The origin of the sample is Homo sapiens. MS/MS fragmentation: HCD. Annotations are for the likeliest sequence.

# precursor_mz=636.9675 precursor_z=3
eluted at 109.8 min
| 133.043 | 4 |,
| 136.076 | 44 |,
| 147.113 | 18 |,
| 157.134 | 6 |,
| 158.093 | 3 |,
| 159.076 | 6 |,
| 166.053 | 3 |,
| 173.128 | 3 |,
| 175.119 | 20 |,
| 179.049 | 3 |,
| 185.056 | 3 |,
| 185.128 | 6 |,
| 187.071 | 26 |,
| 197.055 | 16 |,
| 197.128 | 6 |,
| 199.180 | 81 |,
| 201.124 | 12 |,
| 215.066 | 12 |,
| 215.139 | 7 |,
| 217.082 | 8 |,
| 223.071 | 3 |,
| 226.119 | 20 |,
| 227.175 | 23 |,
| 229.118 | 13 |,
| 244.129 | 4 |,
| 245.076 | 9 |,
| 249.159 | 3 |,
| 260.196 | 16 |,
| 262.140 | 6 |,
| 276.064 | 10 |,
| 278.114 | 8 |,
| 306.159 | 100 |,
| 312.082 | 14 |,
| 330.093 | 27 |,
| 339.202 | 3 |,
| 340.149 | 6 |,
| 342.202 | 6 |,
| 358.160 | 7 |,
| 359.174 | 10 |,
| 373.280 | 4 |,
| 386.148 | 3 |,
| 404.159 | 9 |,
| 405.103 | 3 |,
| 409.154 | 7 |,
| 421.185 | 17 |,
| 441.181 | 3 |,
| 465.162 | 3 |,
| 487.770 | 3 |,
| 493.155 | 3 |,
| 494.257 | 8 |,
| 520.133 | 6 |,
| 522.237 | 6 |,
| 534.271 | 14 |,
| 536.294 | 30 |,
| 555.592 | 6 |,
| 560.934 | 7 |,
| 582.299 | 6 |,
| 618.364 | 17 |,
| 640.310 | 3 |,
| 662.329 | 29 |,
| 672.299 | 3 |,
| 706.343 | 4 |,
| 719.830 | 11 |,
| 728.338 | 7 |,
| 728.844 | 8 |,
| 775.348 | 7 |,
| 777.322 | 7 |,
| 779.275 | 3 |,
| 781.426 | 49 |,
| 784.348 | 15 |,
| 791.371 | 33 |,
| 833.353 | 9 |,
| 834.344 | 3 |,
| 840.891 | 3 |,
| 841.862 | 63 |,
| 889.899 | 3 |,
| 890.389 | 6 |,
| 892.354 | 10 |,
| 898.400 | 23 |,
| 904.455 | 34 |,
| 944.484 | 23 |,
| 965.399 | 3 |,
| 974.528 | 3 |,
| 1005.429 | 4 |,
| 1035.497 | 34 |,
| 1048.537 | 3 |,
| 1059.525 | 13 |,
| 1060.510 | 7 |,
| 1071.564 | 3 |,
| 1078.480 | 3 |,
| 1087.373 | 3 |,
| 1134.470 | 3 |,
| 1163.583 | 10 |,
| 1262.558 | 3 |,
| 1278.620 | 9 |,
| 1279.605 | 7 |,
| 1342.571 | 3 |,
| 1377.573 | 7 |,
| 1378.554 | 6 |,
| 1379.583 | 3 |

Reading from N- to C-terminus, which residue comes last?
Arginine, i.e. R.

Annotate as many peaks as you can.
y2 306.159, a2 199.180, y13²⁺ 841.862, y7 904.455, y8 1035.497, y6 791.371, y5 662.329, y14²⁺ 898.400, b2 227.175, y1 175.119, y3 421.185, y12²⁺ 784.348, y4 534.271, internal-LD 229.118, internal-LD-CO 201.124, y11²⁺ 719.830, y9 1163.583, internal-C(cam)D 276.064, internal-DE 245.076, y10 1278.620, y3-NH3 404.159, y13-NH3²⁺ 833.353, internal-DE-CO 217.082, internal-LDE 358.160, y12-H2O²⁺ 775.348, internal-LDE-H2O 340.149, b3 342.202, y9²⁺ 582.299, internal-DEC(cam)D 520.133, imm(C(cam)) 133.043, b8 1005.429, internal-DK 244.129, y1-NH3 158.093, y14-NH3²⁺ 889.899

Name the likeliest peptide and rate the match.
1) ILDEC(cam)DKMLEQLDMR, probability 0.99

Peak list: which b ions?
b2, b3 and b8.